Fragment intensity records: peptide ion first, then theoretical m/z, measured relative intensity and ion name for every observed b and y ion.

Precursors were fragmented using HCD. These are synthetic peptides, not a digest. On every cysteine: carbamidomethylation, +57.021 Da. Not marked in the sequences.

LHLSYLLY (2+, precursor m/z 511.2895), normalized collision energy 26
182.081 999 y1
251.150 50 b2
295.165 220 y2
364.234 30 b3
451.266 20 b4
614.330 120 b5
727.414 410 b6
840.498 140 b7

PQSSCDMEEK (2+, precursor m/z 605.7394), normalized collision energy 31
147.113 150 y1
226.119 490 b2
276.155 150 y2
313.151 40 b3
405.198 50 y3
536.238 140 y4
651.265 60 y5
675.240 110 b6
806.281 30 b7
811.296 40 y6
898.328 160 y7
985.360 999 y8
1064.366 30 b9
1113.419 200 y9

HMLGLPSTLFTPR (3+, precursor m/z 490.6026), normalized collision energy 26
175.119 30 y1
260.648 40 y4^2
269.107 90 b2
272.172 90 y2
317.190 40 y5^2
325.178 60 b6^2
367.713 10 y6^2
368.694 20 b7^2
373.219 270 y3
382.191 20 b3
439.212 150 b4
459.756 170 y8^2
475.760 10 b9^2
520.288 999 y4
552.296 839 b5
633.372 270 y5
649.349 10 b6
734.420 130 y6
736.381 70 b7
821.452 150 y7
837.429 210 b8
918.504 30 y8
950.513 60 b9

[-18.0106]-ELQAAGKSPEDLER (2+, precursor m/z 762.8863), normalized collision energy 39
175.119 430 y1
225.123 180 b2
304.162 40 y2
353.182 999 b3
417.246 290 y3
424.219 220 b4
495.256 50 b5
532.273 130 y4
661.315 50 y5
758.368 280 y6
767.405 30 b8
845.400 280 y7
973.495 60 y8
1030.516 330 y9
1101.553 160 y10
1172.591 60 y11

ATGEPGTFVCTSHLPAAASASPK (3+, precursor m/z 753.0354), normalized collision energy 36
147.113 150 y1
173.092 380 b2
230.114 120 b3
244.166 599 y2
331.198 200 y3
359.156 130 b4
400.219 90 y9^2
402.235 60 y4
489.267 110 y5
560.304 70 y6
631.341 110 y7
699.346 110 y14^2
702.378 80 y8
748.880 60 y15^2
799.431 999 y9
822.414 50 y16^2
872.938 40 y17^2
901.449 50 y18^2
912.515 160 y10
949.975 190 y19^2
1049.574 80 y11
1136.606 80 y12
1237.654 50 y13
1397.684 110 y14
1496.753 40 y15

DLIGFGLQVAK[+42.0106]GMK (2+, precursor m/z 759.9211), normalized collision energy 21
147.113 190 y1
229.118 400 b2
278.153 30 y2
335.175 310 y3
342.202 260 b3
399.224 240 b4
487.279 20 y9^2
505.280 170 y4
546.292 270 b5
560.813 100 y10^2
576.317 250 y5
589.324 340 y11^2
603.314 120 b6
645.866 819 y12^2
675.386 200 y6
702.408 20 y13^2
716.398 160 b7
803.444 380 y7
844.456 80 b8
916.528 170 y8
943.525 130 b9
973.550 959 y9
1014.562 110 b10
1120.618 270 y10
1177.640 999 y11
1184.667 170 b11
1241.689 30 b12
1290.724 70 y12
1372.729 170 b13

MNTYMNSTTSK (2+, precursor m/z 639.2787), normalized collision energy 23
147.113 40 y1
234.145 80 y2
246.091 859 b2
335.193 70 y3
347.138 370 b3
436.240 80 y4
466.213 20 y8^2
510.202 100 b4
516.737 110 y9^2
523.272 120 y5
573.758 130 y10^2
637.315 410 y6
641.242 40 b5
768.356 739 y7
842.317 20 b7
931.419 639 y8
1032.467 999 y9
1146.510 290 y10

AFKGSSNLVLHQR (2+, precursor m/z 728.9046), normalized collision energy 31
175.119 172 y1
219.113 61 b2
303.178 151 y2
347.208 30 b3
404.229 101 b4
440.236 272 y3
491.261 61 b5
527.294 20 y9^2
553.320 313 y4
555.804 91 y10^2
578.293 30 b6
619.852 999 y11^2
652.389 232 y5
692.336 40 b7
693.386 182 y12^2
765.473 101 y6
805.420 30 b8
879.516 141 y7
904.489 71 b9
966.548 222 y8
1017.573 40 b10
1053.580 242 y9
1110.601 959 y10
1154.632 50 b11
1238.696 161 y11
1282.690 30 b12

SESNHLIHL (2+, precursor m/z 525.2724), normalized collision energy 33
132.102 80 y1
217.082 599 b2
269.161 999 y2
304.114 80 b3
316.698 110 y5^2
373.719 60 y6^2
382.245 240 y3
417.235 300 y7^2
459.725 210 b8^2
481.756 80 y8^2
495.329 180 y4
555.216 290 b5
632.388 190 y5
668.300 659 b6
746.431 80 y6
781.384 609 b7
833.463 360 y7
918.443 60 b8

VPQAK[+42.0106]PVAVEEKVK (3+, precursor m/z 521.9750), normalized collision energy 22
197.128 277 b2
283.668 55 b5^2
332.195 111 b6^2
366.219 277 y6^2
381.729 721 b7^2
401.737 333 y7^2
417.248 721 b8^2
466.782 55 b9^2
499.798 333 y9^2
566.330 500 b5
620.369 333 y11^2
632.361 721 y5
684.398 832 y12^2
709.406 277 b13^2
731.430 999 y6
732.925 999 y13^2
762.451 444 b7
802.467 777 y7
833.488 444 b8
998.588 111 y9

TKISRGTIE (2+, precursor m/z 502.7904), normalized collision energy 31
148.060 160 y1
230.150 400 b2
261.145 60 y2
343.234 130 b3
372.722 60 b7^2
429.264 190 b8^2
452.267 220 y8^2
575.315 30 y5
586.367 20 b5
662.347 360 y6
744.436 70 b7
775.431 999 y7
857.520 60 b8
903.526 10 y8